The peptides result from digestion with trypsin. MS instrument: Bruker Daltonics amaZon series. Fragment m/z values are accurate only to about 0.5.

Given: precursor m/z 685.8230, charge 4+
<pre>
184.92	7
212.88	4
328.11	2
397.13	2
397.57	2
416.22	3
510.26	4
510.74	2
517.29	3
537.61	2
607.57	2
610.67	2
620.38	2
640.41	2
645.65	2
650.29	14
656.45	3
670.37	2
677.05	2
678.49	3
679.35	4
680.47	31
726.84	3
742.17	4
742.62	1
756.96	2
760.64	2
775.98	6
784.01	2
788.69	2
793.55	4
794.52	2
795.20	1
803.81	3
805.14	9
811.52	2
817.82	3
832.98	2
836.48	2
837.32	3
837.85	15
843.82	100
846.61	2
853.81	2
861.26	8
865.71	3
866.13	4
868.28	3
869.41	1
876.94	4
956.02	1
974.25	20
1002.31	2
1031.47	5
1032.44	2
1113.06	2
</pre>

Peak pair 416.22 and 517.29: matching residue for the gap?
It works out to 101.07, which fits threonine (T) (residue mass 101.05).

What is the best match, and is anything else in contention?
LVDGSEHMEYKPDYGPEIYTGLVK, probability 0.99

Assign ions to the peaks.
mz,ion
328.11,b3
416.22,y4
510.26,y9(2+)
517.29,y5
620.38,y11(2+)
650.29,b17(3+)
680.47,y6
793.55,y7
794.52,y7+i
805.14,y21(3+)
837.85,y22-17(3+) or y22-18(3+)
843.82,y22(3+)
861.26,b15(2+)
974.25,b17(2+)

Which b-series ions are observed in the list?
b3, b15 and b17.

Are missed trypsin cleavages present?
The peptide contains none.

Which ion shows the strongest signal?
The peak at m/z 843.82 is y22(3+): the last 22 residues (DGSEHMEYKPDYGPEIYTGLVK), charge 3+.

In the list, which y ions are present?
y4, y5, y6, y7, y9, y11, y21 and y22.